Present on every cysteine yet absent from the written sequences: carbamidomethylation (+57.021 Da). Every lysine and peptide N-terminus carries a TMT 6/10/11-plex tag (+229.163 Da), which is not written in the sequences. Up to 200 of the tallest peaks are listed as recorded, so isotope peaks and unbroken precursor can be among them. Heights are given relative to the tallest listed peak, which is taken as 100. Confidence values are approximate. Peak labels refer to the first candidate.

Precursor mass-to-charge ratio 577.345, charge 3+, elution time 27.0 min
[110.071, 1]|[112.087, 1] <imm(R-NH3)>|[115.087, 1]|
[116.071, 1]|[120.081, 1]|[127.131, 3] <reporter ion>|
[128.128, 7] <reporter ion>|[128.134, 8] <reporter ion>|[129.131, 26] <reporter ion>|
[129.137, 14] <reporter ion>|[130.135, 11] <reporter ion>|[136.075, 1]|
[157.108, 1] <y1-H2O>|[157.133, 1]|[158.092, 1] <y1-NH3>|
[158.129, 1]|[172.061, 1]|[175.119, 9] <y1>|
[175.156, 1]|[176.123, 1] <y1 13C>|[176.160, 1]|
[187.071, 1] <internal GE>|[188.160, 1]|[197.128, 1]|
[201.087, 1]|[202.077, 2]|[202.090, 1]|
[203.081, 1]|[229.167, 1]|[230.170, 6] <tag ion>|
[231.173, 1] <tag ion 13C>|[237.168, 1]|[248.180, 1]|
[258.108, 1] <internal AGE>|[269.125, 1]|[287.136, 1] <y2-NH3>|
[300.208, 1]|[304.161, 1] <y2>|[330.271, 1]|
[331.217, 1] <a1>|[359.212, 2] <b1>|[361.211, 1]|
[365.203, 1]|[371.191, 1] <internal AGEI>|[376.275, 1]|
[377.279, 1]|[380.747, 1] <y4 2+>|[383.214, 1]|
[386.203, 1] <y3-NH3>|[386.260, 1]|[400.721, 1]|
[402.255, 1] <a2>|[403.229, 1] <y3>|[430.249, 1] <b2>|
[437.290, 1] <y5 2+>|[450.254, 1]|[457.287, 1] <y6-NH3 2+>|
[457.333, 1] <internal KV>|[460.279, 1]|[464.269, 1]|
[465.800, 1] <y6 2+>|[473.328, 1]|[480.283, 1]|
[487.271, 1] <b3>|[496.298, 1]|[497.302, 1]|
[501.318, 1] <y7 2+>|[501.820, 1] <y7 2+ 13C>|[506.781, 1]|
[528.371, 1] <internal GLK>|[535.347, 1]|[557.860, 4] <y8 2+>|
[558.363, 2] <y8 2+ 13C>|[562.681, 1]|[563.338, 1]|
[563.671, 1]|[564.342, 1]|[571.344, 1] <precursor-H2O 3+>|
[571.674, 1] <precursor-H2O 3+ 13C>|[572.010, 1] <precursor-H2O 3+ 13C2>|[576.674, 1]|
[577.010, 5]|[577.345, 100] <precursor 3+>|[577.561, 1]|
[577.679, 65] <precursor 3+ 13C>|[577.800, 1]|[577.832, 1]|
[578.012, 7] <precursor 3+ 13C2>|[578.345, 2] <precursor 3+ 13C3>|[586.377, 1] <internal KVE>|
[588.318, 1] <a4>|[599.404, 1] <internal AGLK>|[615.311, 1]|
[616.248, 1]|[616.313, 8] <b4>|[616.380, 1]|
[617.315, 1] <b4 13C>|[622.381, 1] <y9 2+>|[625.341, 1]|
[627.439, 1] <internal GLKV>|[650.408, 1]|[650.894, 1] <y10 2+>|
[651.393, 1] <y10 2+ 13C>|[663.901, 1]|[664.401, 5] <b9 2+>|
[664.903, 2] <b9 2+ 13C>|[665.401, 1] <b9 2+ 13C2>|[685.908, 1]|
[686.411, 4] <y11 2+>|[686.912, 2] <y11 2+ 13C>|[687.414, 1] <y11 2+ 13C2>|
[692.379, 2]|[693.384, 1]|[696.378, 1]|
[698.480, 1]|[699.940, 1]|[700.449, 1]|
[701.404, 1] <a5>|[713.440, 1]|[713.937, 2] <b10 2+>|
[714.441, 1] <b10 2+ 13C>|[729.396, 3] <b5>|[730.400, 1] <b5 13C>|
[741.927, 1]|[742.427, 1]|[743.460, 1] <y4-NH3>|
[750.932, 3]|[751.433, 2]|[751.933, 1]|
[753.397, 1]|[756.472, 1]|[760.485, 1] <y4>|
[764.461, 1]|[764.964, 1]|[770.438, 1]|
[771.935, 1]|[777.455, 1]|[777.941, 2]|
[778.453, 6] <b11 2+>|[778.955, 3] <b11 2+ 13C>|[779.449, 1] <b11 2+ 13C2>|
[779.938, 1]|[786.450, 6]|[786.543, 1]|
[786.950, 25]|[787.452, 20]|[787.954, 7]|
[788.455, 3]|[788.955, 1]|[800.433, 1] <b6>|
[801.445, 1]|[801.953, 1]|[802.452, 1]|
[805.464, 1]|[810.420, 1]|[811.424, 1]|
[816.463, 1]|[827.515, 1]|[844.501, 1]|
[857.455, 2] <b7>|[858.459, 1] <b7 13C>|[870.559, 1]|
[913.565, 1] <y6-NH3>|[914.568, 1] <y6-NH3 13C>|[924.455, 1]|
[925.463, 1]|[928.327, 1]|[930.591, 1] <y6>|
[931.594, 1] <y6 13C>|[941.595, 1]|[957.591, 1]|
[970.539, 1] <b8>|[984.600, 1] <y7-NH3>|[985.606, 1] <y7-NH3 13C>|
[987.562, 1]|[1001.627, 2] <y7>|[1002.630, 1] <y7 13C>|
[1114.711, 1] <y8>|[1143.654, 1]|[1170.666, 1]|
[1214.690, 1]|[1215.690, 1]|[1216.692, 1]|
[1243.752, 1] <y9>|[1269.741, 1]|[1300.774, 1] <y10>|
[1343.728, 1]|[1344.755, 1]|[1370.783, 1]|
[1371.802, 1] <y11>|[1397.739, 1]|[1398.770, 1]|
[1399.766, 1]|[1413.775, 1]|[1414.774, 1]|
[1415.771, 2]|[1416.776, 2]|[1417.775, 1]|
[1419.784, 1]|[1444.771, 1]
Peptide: EAGEIAGLKVER, probability 99%
Monoisotopic mass: 1729.0140 Da
Intensity explained: 73%
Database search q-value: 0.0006
Neutral mass: 1729.013 Da
Stretches of unproven order: none

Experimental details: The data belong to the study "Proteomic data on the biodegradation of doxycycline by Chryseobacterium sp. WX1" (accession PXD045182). The sample was prepared from Chryseobacterium sp. P567. Cells lysed in 8 M urea/1% SDS with sonication, BCA quantified, reduced, alkylated, digested; peptides TMT-labelled, pooled, fractionated by high-pH C18 UPLC; fractions analysed on Orbitrap Exploris 480. Conditions of this sample: strain: WX1; material: cells; time: 24 h; medium: doxycycline degradation medium. Proteolysis was carried out with trypsin. Fragmentation was carried out by HCD, with Orbitrap Exploris 480 as the instrument.